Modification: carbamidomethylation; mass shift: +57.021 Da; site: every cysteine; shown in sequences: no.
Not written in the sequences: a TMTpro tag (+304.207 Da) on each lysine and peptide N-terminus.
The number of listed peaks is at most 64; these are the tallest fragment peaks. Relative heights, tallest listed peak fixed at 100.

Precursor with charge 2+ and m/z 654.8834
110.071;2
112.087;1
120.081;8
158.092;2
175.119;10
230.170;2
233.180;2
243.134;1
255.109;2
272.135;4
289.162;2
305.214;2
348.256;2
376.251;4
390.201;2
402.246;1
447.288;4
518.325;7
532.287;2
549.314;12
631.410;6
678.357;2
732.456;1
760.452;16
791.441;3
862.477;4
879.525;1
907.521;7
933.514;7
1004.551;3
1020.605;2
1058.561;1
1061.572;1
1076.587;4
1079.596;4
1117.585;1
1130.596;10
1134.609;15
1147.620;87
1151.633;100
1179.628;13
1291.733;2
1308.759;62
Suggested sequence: AAALEFLNR, probability 99%
PTMs: only the fixed ones
Bond coverage: 8 of 8
Protein: Stress-induced-phosphoprotein 1 (Stip1, O35814)
Taxon: Rattus norvegicus
Identified fragments:
110.071;2 [n/a]
112.087;1 [immonium R-NH3]
120.081;8 [immonium F]
158.092;2 [y1-NH3]
175.119;10 [y1]
230.170;2 [n/a]
233.180;2 [n/a]
243.134;1 [n/a]
255.109;2 [n/a]
272.135;4 [y2-NH3]
289.162;2 [y2]
305.214;2 [whole tag]
348.256;2 [a1]
376.251;4 [b1]
390.201;2 [int(LEF)]
402.246;1 [y3]
447.288;4 [b2]
518.325;7 [b3]
532.287;2 [y4-NH3]
549.314;12 [y4]
631.410;6 [b4]
678.357;2 [y5]
732.456;1 [a5]
760.452;16 [b5]
791.441;3 [y6]
862.477;4 [y7]
879.525;1 [a6]
907.521;7 [b6]
933.514;7 [y8]
1004.551;3 [n/a]
1020.605;2 [b7]
1058.561;1 [n/a]
1061.572;1 [n/a]
1076.587;4 [n/a]
1079.596;4 [n/a]
1117.585;1 [n/a]
1130.596;10 [n/a]
1134.609;15 [n/a]
1147.620;87 [n/a]
1151.633;100 [n/a]
1179.628;13 [n/a]
1291.733;2 [n/a]
1308.759;62 [precursor]

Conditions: Sample organism: Rattus norvegicus. Sample conditions: material: hippocampus; time: aged (70 weeks old at start); tmt mix: ethanol gavage and water gavage rats; fraction: 10. Enzyme used for proteolysis: trypsin. The instrument used was Q Exactive HF.